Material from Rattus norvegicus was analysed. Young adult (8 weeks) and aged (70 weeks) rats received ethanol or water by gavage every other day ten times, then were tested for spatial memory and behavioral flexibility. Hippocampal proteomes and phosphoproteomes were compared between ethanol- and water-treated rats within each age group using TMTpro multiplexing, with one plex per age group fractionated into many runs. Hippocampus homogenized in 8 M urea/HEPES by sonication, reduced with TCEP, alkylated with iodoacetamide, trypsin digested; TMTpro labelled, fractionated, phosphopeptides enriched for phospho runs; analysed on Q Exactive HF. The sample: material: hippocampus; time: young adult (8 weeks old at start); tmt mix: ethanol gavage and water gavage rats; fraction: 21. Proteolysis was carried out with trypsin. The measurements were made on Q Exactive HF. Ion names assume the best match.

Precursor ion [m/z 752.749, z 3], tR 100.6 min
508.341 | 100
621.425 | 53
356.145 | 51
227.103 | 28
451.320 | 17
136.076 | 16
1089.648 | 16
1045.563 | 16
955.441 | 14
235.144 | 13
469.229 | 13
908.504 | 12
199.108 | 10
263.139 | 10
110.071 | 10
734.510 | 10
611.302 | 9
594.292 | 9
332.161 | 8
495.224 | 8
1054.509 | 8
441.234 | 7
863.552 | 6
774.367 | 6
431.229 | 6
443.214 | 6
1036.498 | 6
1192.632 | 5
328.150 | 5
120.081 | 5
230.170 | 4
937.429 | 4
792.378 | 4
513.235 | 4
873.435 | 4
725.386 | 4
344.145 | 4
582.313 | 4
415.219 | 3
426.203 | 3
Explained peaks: 451.320: y1 +K[TMTpro]; 508.341: y2 +G; 621.425: y3 +L; 734.510: y4 +I; 863.552: y5 +E; 1089.648: y7 +PE; 263.139: b2 +YV; 426.203: b3 +Y; 513.235: b4 +S; 725.386: b6 +VL; 955.441: b8 +DD; 1054.509: b9 +V; 495.224: b4-H2O; 594.292: b5-H2O; 937.429: b8-H2O; 1036.498: b9-H2O; 235.144: a2; 199.108: int PE-CO; 227.103: int PE; 344.145: int LDD; 356.145: int PEE; 415.219: int SVLD; 443.214: int VLDD; 469.229: int IPEE; 582.313: int PEEIL; 136.076: Imm-Y
Proposed sequence: YVYSVLDDVIPEEILGK[TMTpro] [0.99]
Molecular formula: C99[13C]7H167N19[15N]2O32 | Theoretical neutral mass: 2255.2262 Da | Explained intensity: 81% | Bond coverage: 12 of 16 | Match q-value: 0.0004 | Protein match: mitogen-activated protein kinase kinase (Map2k4, A0ABK0L269) | Protein's organism: Rattus norvegicus